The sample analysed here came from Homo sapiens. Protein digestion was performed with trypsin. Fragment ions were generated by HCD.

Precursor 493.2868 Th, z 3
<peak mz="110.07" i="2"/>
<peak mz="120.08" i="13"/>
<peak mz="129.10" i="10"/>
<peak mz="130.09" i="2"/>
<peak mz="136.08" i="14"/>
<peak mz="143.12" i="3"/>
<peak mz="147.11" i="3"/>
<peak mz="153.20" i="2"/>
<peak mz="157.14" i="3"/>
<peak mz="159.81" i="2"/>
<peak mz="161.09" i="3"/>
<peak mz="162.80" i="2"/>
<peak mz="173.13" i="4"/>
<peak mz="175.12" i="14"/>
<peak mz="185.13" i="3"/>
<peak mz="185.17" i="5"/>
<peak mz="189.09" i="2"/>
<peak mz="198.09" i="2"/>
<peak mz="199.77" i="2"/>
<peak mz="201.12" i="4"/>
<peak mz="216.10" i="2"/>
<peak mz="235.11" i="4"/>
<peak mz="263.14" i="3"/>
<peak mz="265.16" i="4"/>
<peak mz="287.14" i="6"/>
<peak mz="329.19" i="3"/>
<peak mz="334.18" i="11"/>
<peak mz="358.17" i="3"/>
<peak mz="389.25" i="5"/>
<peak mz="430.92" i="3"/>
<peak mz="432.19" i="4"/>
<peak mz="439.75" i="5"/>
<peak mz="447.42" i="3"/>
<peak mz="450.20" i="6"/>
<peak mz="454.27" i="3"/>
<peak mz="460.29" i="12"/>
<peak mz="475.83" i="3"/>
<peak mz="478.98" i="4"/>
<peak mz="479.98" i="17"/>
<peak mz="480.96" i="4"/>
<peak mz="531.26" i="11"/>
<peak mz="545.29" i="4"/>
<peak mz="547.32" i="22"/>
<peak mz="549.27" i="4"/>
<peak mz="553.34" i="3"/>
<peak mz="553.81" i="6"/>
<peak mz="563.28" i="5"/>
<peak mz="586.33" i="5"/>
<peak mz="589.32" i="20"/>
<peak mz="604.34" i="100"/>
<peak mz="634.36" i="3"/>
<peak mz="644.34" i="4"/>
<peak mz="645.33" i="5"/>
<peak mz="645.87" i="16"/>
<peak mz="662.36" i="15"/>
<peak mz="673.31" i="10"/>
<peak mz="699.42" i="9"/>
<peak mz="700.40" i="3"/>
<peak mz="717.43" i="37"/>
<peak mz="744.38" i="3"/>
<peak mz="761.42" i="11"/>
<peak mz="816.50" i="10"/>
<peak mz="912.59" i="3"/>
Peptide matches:
  ISQAYVVLGSATLR [0.99]
Calculated mass: 1476.8300 Da
Mass error: +5.8 ppm
Matched intensity: 63%
Protein: DnaJ homolog subfamily C member 30, mitochondrial (DNAJC30, Q96LL9)
Fragment ions:
136.08,imm(Y)
173.13,a2
175.12,y1
201.12,b2
216.10,internal SQ
235.11,internal AY
263.14,internal YV
265.16,y5-H2O²⁺
287.14,internal SQA
329.19,b3
334.18,internal AYV
389.25,y3
450.20,internal SQAY
460.29,y4
547.32,y5
563.28,b5
586.33,y6-H2O
604.34,y6
634.36,a6
644.34,b6-H2O
645.33,b6-NH3
662.36,b6
699.42,y7-H2O
700.40,y7-NH3
717.43,y7
761.42,b7
816.50,y8